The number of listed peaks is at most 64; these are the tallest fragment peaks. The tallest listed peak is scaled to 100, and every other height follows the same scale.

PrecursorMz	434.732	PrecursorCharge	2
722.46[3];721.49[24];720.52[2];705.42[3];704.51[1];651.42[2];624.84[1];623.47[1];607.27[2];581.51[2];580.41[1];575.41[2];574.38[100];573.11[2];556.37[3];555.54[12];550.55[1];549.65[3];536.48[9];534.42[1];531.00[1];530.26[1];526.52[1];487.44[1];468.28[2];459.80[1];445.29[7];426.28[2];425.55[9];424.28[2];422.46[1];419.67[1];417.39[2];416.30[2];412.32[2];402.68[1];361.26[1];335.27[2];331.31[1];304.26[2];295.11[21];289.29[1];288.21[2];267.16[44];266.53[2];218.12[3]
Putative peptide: FFENIAK (prob. 0.99)
Intensity explained: 75%; Bond coverage: 5 of 6; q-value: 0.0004; Organism: Staphylococcus aureus; Residues the ladder does not order: N4-I5
Matched peaks: y2 (218.12), a2 (267.16), b2 (295.11), p-H2O²⁺ (425.55), y4 (445.29), y5 (574.38), y5+i (575.41), b5 (651.42), b6-NH3 (705.42), y6 (721.49), b6 (722.46)

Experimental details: Taxon: Staphylococcus aureus subsp. aureus str. Newman. The proteins were cleaved with trypsin. Fragmentation mode: CID. The fragment scans are low resolution (about ±0.5 m/z).